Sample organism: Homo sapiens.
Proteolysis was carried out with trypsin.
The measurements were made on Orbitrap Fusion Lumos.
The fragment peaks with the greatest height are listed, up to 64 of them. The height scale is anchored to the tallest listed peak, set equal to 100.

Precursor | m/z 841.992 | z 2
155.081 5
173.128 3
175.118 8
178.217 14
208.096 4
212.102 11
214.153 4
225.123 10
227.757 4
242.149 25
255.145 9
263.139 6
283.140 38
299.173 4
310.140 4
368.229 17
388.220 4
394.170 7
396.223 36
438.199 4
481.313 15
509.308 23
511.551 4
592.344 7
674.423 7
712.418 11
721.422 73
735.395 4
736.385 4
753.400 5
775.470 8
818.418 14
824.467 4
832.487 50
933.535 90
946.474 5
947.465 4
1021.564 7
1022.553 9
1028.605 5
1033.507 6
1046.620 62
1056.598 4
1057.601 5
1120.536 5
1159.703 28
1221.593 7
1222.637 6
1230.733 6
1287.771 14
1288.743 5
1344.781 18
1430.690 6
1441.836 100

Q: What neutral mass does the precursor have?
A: Mass (neutral) 1681.969 Da, computed as (m/z − 1.00728) × 2.

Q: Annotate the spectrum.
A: {"175.12": "y(1) +R", "674.42": "y(6)", "775.47": "y(7) +T", "832.49": "y(8) +G", "933.54": "y(9) +T", "1046.62": "y(10) +L", "1159.70": "y(11) +L", "1230.73": "y(12) +A", "1287.77": "y(13) +G", "1344.78": "y(14) +G", "1441.84": "y(15) +P", "721.42": "y(15)^2", "242.15": "b(2) +LQ", "396.22": "b(4) +PG", "1028.61": "y(10)-H2O", "712.42": "y(15)-H2O^2", "225.12": "b(2)-NH3", "214.15": "a(2)", "368.23": "a(4)", "155.08": "internal PG", "212.10": "internal PGG", "283.14": "internal QPG", "299.17": "internal GGAL", "509.31": "internal PGGALL"}

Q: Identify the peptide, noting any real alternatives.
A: LQPGGALLTGTSSVLLR
Confidence: high

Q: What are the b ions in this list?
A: b2 and b4.